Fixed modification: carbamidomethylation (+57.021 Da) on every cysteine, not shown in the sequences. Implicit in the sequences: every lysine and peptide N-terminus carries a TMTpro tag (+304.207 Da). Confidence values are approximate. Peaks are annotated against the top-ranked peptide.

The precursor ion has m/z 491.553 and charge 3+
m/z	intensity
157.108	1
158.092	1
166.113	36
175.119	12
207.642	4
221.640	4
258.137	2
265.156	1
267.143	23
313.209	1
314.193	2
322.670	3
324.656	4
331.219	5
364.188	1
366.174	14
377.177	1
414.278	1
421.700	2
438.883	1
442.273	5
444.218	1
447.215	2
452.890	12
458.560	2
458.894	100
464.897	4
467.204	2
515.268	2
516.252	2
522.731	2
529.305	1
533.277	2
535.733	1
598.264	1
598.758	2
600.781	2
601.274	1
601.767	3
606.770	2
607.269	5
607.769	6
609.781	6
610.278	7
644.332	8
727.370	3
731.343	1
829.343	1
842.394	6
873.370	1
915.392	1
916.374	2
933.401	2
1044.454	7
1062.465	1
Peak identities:
y1 +R	175.119
y2 +R	331.219
y2 2+	166.113
y4 +SD	533.277
y4 2+	267.143
y5 2+ +D	324.656
b1 +H	442.273
b1 2+	221.640
b2 +S	529.305
b2 2+	265.156
b3 +D	644.332
b3 2+	322.670
y1-H2O	157.108
y1-NH3	158.092
y2-H2O	313.209
y2-NH3	314.193
y4-H2O	515.268
y4-NH3	516.252
y4-H2O 2+	258.137
y6-H3PO4	731.343
y6-H3PO4 2+	366.174
y8-H3PO4	933.401
y8-H3PO4 2+	467.204
b4-H3PO4	727.370
b4-H3PO4 2+	364.188
b5-H3PO4	842.394
b5-H3PO4 2+	421.700
b7-H3PO4	1044.454
b7-H3PO4 2+	522.731
b8-H3PO4 2+	600.781
a1	414.278
parent-H3PO4 3+	458.894
Best candidate: HSDT(+79.97)DSDRR (prob. 99%)
Theoretical neutral mass: 1471.6377 Da
Intensity explained: 79%
Cleavages seen: 7 of 8
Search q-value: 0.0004
Source protein: Translocation protein SEC62 (SEC62, Q99442)
Location: 340-348
Species: Homo sapiens
Neutral mass: 1471.637 Da

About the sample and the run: Sample source (organism): Homo sapiens. SDS lysis, reduction/alkylation, methanol/chloroform precipitation, Lys-C/trypsin digestion, Fe-NTA phosphopeptide enrichment, TMTpro 18plex labelling, high-pH reversed-phase fractionation into 24 fractions, LC-MS/MS on Orbitrap Ascend. Conditions of this sample: run type: fraction series; extract: Fe-NTA phosphopeptide enrichment; fraction: 17. Cleavage enzyme: trypsin. The spectra come from Orbitrap Ascend, and fragmentation was by HCD.